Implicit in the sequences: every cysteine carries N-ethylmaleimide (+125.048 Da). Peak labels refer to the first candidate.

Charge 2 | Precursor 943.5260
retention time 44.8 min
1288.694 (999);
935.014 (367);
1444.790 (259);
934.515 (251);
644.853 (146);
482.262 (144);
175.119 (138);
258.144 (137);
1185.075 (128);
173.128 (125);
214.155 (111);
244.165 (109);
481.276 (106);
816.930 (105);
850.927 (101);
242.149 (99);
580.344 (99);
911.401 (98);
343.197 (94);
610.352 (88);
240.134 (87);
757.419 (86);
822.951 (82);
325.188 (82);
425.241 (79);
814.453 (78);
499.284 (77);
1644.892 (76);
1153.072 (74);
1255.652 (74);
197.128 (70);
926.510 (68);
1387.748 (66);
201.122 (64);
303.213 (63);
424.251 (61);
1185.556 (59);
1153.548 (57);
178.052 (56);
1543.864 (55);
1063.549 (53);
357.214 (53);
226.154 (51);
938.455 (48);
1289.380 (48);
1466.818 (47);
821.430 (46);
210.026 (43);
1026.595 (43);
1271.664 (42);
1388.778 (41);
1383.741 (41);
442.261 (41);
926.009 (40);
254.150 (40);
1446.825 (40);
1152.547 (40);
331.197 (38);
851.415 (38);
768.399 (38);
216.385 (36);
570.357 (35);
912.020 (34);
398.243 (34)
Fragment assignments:
175.119	y1 +R
303.213	y2 +K
821.430	y6
934.515	y7 +I
1063.549	y8 +E
1288.694	y10 +PK
644.853	y10^2
1387.748	y11 +V
1444.790	y12 +G
1543.864	y13 +V
1644.892	y14 +T
822.951	y14^2
242.149	b2 +QL
343.197	b3 +T
442.261	b4 +V
499.284	b5 +G
1271.664	y10-NH3
814.453	y14-NH3^2
325.188	b3-H2O
424.251	b4-H2O
425.241	b4-NH3
481.276	b5-H2O
482.262	b5-NH3
580.344	b6-H2O
214.155	a2
935.014	p-NH3^2
173.128	TV-CO internal
197.128	VP internal
201.122	TV internal
226.154	PK internal
240.134	KE-H2O internal
254.150	GVP internal
258.144	KE internal
357.214	TVGV internal
Ranking: {"QLTVGVPKEIFQNEKR": "very strong"}
Molecular formula: C84H140N24O25
Theoretical neutral mass: 1885.0421 Da
Backbone bonds with an ion: 10 of 15
Organism: Rattus norvegicus
Neutral mass: 1885.037 Da
Order taken from the database: Q1-L2, P7-K8, F11-E14

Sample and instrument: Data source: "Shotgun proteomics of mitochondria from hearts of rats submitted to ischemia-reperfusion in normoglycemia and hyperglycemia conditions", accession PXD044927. Sample: Rattus norvegicus. Protein cleavage by trypsin. Acquired on Q Exactive HF.